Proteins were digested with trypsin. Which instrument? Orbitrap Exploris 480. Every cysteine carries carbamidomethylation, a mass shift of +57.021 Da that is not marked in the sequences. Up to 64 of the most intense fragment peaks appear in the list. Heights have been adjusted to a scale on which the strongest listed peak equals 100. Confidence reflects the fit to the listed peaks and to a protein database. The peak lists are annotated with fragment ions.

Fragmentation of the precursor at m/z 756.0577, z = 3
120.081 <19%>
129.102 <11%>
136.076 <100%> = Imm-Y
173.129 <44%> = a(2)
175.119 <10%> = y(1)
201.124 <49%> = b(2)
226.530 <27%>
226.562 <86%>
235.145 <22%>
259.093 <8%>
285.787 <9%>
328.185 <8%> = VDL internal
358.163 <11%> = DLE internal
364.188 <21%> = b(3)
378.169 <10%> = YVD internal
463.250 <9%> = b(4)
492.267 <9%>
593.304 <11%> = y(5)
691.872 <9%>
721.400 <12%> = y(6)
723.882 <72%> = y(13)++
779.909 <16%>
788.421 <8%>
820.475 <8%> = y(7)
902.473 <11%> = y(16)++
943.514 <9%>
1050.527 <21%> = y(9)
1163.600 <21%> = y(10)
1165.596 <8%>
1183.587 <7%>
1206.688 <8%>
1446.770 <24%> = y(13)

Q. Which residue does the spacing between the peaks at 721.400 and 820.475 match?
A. The match is valine (V): gap 99.075, residue mass 99.068.

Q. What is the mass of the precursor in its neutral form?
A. 2265.151 Da; that is (m/z − 1.00728) times 3.

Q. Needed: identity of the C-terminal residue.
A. Arginine, written R.

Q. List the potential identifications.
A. SLYVDLEPSVIDDVKTGPYR
Conf.: 99%
Could also be: none close